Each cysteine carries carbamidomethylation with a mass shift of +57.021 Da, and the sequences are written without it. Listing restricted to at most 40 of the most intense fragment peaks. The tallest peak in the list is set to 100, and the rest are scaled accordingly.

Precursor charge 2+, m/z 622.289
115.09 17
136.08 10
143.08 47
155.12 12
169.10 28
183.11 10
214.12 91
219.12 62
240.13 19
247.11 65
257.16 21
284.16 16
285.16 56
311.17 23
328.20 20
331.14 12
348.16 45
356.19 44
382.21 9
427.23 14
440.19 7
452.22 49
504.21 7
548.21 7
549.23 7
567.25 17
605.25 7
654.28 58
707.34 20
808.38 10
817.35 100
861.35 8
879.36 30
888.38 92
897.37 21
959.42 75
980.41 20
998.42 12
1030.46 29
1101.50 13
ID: AAAAAAYSDGYGR
Confidence in the match: 99%
Molecular formula: C53H78N16O19 | Calculated monoisotopic mass: 1242.5629 Da | Intensity explained: 62% | Bonds covered: 8 of 12 | Organism: Homo sapiens | Precursor neutral mass: 1242.563 Da | Residues the ladder does not order: G10-R13
Assigned peaks:
452.22,y4
567.25,y5 +D
654.28,y6 +S
817.35,y7 +Y
888.38,y8 +A
959.42,y9 +A
1030.46,y10 +A
1101.50,y11 +A
143.08,b2 +AA
214.12,b3 +A
285.16,b4 +A
356.19,b5 +A
427.23,b6 +A
115.09,a2
257.16,a4
328.20,a5
136.08,imm. Y

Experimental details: The material is from Homo sapiens. Note that fragmentation was by HCD.